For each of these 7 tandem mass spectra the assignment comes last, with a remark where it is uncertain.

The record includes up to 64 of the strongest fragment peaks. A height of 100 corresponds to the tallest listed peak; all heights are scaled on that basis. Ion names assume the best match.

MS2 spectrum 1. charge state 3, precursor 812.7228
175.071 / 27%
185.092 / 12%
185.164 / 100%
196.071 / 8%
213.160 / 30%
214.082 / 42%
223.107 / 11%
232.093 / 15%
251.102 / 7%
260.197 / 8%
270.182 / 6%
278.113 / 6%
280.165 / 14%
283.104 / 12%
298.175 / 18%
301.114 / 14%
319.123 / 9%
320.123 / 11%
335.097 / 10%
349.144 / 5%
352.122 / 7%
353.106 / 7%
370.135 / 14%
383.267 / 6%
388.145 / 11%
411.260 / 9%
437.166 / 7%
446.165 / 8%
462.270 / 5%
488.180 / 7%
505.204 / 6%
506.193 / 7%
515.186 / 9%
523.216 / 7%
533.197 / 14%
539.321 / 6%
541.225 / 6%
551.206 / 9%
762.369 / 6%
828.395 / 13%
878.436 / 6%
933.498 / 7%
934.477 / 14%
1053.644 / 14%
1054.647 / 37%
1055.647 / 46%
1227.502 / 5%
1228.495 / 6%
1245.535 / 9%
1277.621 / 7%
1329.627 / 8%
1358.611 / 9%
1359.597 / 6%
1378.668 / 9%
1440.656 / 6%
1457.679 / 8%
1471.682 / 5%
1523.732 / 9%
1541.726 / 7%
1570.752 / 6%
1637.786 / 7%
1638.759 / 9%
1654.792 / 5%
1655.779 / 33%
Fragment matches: no assignments
Shortlist: no peptide assigned

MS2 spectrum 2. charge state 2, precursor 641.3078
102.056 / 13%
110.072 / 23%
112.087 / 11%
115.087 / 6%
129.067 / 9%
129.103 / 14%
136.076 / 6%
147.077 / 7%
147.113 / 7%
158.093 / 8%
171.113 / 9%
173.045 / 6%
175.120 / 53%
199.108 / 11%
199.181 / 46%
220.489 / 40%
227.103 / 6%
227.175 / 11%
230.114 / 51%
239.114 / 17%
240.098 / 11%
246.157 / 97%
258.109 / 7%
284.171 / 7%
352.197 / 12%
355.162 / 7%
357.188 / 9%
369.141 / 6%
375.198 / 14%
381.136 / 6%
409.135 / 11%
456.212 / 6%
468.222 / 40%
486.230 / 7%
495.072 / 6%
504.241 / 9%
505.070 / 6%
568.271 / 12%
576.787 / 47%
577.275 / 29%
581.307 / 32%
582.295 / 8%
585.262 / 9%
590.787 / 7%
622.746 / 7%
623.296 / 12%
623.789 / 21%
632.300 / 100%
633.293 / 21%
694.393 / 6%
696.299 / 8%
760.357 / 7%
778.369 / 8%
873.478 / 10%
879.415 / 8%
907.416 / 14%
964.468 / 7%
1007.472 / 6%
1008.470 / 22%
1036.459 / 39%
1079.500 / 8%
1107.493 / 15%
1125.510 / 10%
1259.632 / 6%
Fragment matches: 175.120 y1 +R | 246.157 y2 +A | 375.198 y3 +E | 504.241 y4 +E | 873.478 y7 +LQK | 576.787 y9 2+ +QE[Cation:Na] | 258.109 b2 +EQ | 409.135 b3 +E[Cation:Na] | 778.369 b6 +LQK | 907.416 b7 +E | 1036.459 b8 +E | 1107.493 b9 +A | 158.093 y1-NH3 | 357.188 y3-H2O | 486.230 y4-H2O | 1007.472 y8-NH3 | 568.271 y9-NH3 2+ | 240.098 b2-H2O | 760.357 b6-H2O | 102.056 a1 | 230.114 a2 | 381.136 a3 | 879.415 a7 | 1079.500 a9 | 632.300 precursor-H2O 2+ | 112.087 R-NH3 immonium
Shortlist: {"EQELQKEEAR + a sodium ion in place of a proton (+21.982 Da) (site open)": "90%"}

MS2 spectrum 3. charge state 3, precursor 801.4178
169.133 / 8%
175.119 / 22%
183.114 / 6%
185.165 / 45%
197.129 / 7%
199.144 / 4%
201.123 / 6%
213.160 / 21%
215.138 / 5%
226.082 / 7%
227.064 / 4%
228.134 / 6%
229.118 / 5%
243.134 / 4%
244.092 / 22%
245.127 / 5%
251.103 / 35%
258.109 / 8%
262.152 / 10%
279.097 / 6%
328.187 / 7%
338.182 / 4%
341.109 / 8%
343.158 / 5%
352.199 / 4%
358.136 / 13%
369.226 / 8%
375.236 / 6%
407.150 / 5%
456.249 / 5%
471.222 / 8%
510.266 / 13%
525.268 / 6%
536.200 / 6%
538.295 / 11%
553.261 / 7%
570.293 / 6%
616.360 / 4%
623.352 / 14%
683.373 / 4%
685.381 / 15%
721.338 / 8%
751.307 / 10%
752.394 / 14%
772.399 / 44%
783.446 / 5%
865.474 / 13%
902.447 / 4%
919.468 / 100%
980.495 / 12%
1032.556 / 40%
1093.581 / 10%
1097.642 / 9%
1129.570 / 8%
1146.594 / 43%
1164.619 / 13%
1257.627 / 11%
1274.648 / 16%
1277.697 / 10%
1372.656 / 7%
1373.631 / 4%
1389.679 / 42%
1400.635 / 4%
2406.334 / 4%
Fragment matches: 175.119 y1 +R | 338.182 y2 +Y | 510.266 y4 +AT | 623.352 y5 +I | 752.394 y6 +E | 865.474 y7 +I | 980.495 y8 +D | 1093.581 y9 +L | 1164.619 y10 +A | 1277.697 y11 +L | 538.295 y9-H2O 2+ | 1146.594 y10-H2O
Shortlist: {"EYQELM[Oxidation]SVKLALDIEIATYR isolated at M+1": "98%"}
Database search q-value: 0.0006

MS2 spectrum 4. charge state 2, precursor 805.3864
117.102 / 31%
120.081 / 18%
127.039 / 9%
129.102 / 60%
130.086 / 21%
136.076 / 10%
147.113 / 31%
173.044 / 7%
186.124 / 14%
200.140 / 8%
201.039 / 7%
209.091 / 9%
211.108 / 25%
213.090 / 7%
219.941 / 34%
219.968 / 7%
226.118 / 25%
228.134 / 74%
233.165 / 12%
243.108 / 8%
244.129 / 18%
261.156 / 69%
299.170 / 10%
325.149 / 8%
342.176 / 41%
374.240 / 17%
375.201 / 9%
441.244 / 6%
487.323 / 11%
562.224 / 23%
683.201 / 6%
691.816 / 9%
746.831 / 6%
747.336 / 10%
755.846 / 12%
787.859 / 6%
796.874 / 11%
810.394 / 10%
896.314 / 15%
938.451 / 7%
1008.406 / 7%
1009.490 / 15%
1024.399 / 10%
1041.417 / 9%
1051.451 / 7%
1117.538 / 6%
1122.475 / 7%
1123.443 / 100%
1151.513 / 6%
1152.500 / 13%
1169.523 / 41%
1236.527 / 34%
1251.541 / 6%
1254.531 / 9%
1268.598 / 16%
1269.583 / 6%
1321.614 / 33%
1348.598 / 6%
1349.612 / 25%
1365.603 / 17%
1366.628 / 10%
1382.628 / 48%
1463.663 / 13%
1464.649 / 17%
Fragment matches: 147.113 y1 +K | 261.156 y2 +N | 374.240 y3 +L | 487.323 y4 +I | 810.394 y7 +GED[Cation:Na] | 938.451 y8 +Q | 1009.490 y9 +A | 1169.523 y10 +C[Carbamidomethyl] | 1268.598 y11 +V | 1382.628 y12 +N | 691.816 y12 2+ | 755.846 y13 2+ +Q | 228.134 b2 +VQ | 342.176 b3 +N | 441.244 b4 +V | 1123.443 b10 | 1236.527 b11 +I | 1349.612 b12 +L | 1463.663 b13 +N | 129.102 y1-H2O | 130.086 y1-NH3 | 244.129 y2-NH3 | 1151.513 y10-H2O | 1152.500 y10-NH3 | 1365.603 y12-NH3 | 747.336 y13-NH3 2+ | 211.108 b2-NH3 | 325.149 b3-NH3 | 200.140 a2 | 1321.614 a12 | 796.874 precursor-NH3 2+ | 243.108 int QN
Shortlist: {"VQNVC[Carbamidomethyl]AQGEDILNK with a sodium ion in place of a proton (+21.982 Da) (unlocalised)": "90%"}

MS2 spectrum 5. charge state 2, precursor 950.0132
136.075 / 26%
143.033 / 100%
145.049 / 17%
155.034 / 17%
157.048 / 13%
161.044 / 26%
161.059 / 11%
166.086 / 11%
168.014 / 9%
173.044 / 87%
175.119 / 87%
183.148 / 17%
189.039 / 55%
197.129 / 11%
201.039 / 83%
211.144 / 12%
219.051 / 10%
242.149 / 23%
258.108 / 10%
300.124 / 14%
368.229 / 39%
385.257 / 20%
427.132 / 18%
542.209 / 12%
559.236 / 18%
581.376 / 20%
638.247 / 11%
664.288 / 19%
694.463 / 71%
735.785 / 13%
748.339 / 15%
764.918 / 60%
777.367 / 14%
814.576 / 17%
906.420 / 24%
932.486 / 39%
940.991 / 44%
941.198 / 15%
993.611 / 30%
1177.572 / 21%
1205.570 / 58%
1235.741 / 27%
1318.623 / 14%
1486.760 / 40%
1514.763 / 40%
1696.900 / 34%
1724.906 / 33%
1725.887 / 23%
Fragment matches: 175.119 y1 +R | 385.257 y3 +PI | 581.376 y5 +PV | 694.463 y6 +L | 993.611 y9 +AVE | 1235.741 y11 +LE | 242.149 b2 +LQ | 664.288 b6 | 777.367 b7 +L | 906.420 b8 +E | 1205.570 b11 +AVE | 1514.763 b14 +LPV | 1724.906 b16 +PI | 368.229 y3-NH3 | 1177.572 a11 | 940.991 precursor-H2O 2+
Shortlist: {"LQEAAELEAVELPVPIR with a sodium ion in place of a proton (+21.982 Da) (unlocalised)": "90%"}

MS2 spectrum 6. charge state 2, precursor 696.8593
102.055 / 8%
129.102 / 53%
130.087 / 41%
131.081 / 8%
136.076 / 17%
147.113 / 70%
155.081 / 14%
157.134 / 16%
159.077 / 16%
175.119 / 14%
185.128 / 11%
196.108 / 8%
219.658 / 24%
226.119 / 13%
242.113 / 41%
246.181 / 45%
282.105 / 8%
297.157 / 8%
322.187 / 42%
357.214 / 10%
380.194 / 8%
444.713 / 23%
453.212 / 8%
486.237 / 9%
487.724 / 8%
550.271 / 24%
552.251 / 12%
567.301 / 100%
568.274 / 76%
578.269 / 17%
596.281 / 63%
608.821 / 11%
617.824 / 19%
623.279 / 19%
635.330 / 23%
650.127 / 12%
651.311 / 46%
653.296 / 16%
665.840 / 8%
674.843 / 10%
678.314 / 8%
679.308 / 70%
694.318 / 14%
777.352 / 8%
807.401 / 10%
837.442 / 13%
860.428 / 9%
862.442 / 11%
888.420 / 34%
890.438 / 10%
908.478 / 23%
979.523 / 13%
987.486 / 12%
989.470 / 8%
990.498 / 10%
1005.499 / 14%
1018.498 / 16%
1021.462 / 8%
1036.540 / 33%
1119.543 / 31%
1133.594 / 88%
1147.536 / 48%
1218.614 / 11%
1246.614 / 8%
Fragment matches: no assignments
Shortlist: unknown

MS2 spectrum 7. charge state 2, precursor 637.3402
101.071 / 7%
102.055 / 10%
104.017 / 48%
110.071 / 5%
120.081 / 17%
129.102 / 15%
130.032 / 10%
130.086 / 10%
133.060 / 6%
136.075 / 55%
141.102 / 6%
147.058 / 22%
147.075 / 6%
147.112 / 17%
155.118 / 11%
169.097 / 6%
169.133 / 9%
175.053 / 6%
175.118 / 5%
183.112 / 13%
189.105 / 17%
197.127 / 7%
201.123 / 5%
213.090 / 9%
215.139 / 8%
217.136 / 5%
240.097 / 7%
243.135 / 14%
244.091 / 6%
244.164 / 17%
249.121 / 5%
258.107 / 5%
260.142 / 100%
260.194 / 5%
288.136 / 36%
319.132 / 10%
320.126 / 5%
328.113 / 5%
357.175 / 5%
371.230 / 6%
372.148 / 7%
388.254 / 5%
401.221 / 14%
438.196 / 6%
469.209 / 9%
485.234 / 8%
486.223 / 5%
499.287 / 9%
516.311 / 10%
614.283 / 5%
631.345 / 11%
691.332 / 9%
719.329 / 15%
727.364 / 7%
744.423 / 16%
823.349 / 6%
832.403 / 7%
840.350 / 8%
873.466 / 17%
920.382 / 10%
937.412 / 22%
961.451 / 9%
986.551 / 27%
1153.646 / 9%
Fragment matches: 147.112 y1 +K | 260.194 y2 +I | 388.254 y3 +Q | 516.311 y4 +Q | 631.345 y5 +D | 744.423 y6 +L | 873.466 y7 +E | 986.551 y8 +L | 288.136 b2 +C[Propionamide]L | 401.221 b3 +L | 129.102 y1-H2O | 130.086 y1-NH3 | 371.230 y3-NH3 | 499.287 y4-NH3 | 147.058 a1 | 260.142 a2 | 357.175 int LDQ | 372.148 int DQQ | 485.234 int LDQQ | 101.071 Q immonium | 102.055 E immonium
Shortlist: {"C[Propionamide]LLELDQQIK": "40%"}

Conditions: The enzyme used for digestion was trypsin. The instrument was Q Exactive HF, and the fragmentation method was HCD.